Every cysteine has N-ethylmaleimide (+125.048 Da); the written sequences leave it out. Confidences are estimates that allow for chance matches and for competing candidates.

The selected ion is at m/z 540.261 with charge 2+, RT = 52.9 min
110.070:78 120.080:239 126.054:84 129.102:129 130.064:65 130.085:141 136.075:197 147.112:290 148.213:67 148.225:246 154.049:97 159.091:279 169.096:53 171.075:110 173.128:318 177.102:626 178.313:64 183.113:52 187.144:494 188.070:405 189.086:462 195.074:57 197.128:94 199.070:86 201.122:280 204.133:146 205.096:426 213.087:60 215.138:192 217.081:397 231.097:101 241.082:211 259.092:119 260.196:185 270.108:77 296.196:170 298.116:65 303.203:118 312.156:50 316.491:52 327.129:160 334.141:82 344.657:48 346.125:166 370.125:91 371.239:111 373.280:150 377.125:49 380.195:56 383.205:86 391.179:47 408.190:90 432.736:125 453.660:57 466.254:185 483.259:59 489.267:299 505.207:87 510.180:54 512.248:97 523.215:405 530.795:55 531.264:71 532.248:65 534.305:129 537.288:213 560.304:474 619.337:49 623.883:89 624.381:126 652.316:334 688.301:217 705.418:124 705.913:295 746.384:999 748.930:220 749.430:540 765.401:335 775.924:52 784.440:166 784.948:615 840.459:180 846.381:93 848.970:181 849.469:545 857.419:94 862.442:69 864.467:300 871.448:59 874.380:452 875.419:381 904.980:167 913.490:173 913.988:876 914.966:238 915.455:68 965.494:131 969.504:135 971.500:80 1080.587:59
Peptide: GFEWAGEVGK (0.99)
Formula: C50H70N12O15
Explained intensity: 25%
Bonds covered: 7 of 9
Matched peaks: y7 746.384, a2 177.102, y6 560.304, b2 205.096, y8 875.419, y5 489.267, y1 147.112, Imm-W 159.091, Imm-F 120.080, y2 204.133, y1-NH3 130.085, y1-H2O 129.102, y3 303.203, y8-H2O 857.419, b3 334.141, p-H2O++ 531.264

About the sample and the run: The study covers Yarrowia lipolytica and Rhodotorula toruloides. Recorded for this sample: strain: IFO0880; material: cells; method: label-free data-dependent acquisition, Orbitrap Fusion Lumos. The digestion used trypsin. Spectra were acquired by HCD fragmentation.